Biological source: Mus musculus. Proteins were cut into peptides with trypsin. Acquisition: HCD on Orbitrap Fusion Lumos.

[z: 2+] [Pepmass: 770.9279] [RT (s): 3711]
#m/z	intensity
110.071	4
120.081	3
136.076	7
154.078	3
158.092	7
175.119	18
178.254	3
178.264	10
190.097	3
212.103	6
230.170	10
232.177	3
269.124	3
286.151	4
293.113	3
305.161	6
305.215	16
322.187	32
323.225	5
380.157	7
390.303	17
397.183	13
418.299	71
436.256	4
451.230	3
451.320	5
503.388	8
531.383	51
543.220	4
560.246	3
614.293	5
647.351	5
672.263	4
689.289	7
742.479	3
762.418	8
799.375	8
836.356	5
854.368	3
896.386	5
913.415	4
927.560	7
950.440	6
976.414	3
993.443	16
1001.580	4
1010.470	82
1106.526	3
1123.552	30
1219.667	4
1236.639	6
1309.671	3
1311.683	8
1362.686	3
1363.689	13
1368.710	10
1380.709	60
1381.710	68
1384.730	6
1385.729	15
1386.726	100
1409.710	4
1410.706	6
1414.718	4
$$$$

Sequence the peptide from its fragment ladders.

Precursor: m/z 770.9279; charge: 2+; neutral mass: 1539.841 Da.

Starting from water plus a proton (19.018), the y series reads from the C-terminus:
y1 175.119: +156.101 = R
y2 322.187: +147.068 = F
y3 451.230: +129.043 = E
y4 614.293: +163.063 = Y
y6 799.375: +185.082 = maybe A + N, or G + Q; order not shown
y7 913.415: +114.040 = N
y8 1010.470: +97.055 = P
y9 1123.552: +113.082 = L/I
What remains between the final y ion and the whole peptide (MH+)? 417.30 = L/I with the terminal +304.21

b ladder, starting at 1.007 for a proton, read from the N-terminus:
b1 418.299: +417.292 = L/I with the terminal +304.21
b2 531.383: +113.084 = L/I
b4 742.479: +211.096 = maybe N + P; order not shown
b6 927.560: +185.081 = maybe A + N, or G + Q; order not shown
b8 1219.667: +292.107 = maybe E + Y; order not shown
Step from the last b ion to MH+ less water: 303.17 = maybe F + R; order not shown

Sequence with mass gaps: [TMTpro]-LLPN(185.081 Da)YEFR. Read L as L or I.

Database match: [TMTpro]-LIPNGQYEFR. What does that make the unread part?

185.081 = GQ (calculated 185.080)
The peptide's calculated mass is 1539.837 Da.

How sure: secure
Peak labels: [(175.119, "y1"), (322.187, "y2"), (451.230, "y3"), (614.293, "y4"), (799.375, "y6"), (913.415, "y7"), (1010.470, "y8"), (1123.552, "y9"), (418.299, "b1"), (531.383, "b2"), (742.479, "b4"), (927.560, "b6"), (1219.667, "b8"), (158.092, "y1-NH3"), (305.161, "y2-NH3"), (896.386, "y7-NH3"), (993.443, "y8-NH3"), (1106.526, "y9-NH3"), (390.303, "a1"), (503.388, "a2"), (762.418, "p-NH3²⁺"), (212.103, "int PN"), (269.124, "int PNG"), (293.113, "int YE"), (397.183, "int PNGQ"), (560.246, "int PNGQY"), (689.289, "int PNGQYE"), (120.081, "imm F"), (136.076, "imm Y"), (305.215, "tag ion")]